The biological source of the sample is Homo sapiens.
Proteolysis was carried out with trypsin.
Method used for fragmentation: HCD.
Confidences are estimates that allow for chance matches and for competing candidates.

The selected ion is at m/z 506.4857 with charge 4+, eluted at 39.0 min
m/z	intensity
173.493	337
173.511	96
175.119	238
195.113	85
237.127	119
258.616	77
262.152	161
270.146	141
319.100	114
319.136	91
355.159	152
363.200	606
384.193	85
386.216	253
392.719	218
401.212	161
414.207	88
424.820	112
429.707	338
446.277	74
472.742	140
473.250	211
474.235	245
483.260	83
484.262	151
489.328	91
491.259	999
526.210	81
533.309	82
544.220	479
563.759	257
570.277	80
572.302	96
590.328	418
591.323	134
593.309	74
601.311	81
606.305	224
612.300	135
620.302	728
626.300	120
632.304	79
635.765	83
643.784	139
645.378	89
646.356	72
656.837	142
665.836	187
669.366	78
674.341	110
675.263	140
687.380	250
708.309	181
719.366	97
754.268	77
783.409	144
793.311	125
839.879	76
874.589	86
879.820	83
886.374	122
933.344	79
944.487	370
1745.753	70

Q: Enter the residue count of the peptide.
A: The peptide is 17 residues long.

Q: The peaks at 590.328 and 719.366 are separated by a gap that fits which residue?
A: It works out to 129.038, which fits glutamate (E) (residue mass 129.043).

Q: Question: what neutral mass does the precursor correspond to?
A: That works out to 2021.914 Da: (m/z − 1.00728) × 4.

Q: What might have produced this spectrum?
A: ESKGC(+57.02)MEEKPQEVQTSR
Estimated probability: 99%
Other contenders: none in contention

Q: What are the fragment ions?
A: 175.119 -> y1; 237.127 -> y4-18^2+; 262.152 -> y2; 355.159 -> int PQE; 363.200 -> y3; 384.193 -> b4-18; 401.212 -> y10^3+; 472.742 -> y8^2+; 473.250 -> y4-18; 474.235 -> y4-17; 483.260 -> int EKPQ; 491.259 -> y4; 544.220 -> b5-18; 590.328 -> y5; 601.311 -> y10^2+; 643.784 -> b11-18^2+; 656.837 -> y11-18^2+; 665.836 -> y11^2+; 675.263 -> b6-18; 708.309 -> b12-18^2+; 719.366 -> y6; 839.879 -> y14^2+; 933.344 -> b8-18; 944.487 -> y8